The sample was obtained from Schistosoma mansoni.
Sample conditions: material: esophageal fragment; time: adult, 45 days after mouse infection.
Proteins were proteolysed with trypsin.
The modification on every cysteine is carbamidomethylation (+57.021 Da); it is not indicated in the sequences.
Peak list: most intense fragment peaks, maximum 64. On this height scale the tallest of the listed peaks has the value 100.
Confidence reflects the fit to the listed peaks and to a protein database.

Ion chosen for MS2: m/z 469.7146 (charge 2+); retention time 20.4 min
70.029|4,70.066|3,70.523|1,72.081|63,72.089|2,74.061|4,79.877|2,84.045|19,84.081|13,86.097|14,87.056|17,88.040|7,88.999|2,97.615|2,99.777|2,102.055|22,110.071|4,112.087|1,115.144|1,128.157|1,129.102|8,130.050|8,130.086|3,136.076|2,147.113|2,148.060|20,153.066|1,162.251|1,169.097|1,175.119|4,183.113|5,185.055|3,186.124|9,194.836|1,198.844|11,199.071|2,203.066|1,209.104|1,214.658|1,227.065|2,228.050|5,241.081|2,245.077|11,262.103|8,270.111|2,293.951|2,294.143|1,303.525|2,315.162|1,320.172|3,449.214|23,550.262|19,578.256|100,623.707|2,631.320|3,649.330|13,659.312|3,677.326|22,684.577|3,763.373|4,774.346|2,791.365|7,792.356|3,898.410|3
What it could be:
* RYEEVNE | confident
Intensity explained: 71% | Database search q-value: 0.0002 | Protein's organism: Schistosoma mansoni
Fragment annotation: b4 = 578.256, V immonium = 72.081, b3 = 449.214, E immonium = 102.055, b5 = 677.326, y1 = 148.060, E-H2O immonium = 84.045, a4 = 550.262, N immonium = 87.056, a5 = 649.330, y2-NH3 = 245.077, y2 = 262.103, y1-H2O = 130.050, b6 = 791.365, a6 = 763.373, b2 = 320.172, b5-H2O = 659.312, b6-NH3 = 774.346, Y immonium = 136.076, R-NH3 immonium = 112.087